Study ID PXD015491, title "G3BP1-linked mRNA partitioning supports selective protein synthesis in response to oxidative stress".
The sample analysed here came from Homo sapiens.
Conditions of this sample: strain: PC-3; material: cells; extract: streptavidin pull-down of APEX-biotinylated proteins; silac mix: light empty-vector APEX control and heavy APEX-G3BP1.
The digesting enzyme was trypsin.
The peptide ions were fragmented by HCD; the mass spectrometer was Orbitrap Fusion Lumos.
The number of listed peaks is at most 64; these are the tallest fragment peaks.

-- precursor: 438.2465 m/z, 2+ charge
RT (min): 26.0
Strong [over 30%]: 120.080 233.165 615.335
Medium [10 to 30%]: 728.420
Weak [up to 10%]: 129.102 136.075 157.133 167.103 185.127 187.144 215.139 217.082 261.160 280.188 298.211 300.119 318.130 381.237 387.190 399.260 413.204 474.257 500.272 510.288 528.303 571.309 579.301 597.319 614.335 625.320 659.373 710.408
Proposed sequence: FISETLR(+10.01) (firm)
Error: -0.4 ppm | Explained intensity: 90% | Neutral mass: 874.478 Da | Order not fixed by the main ion series: none
Ion assignments:
615.335	y5
233.165	a2
120.080	Imm-F
728.420	y6
185.127	y1
399.260	y3
597.319	y5-18
528.303	y4
261.160	b2
318.130	int(SET)
217.082	int(SE)
300.119	int(SET-18)
710.408	y6-18
298.211	y2
215.139	int(TL)
187.144	int(TL-28)
510.288	y4-18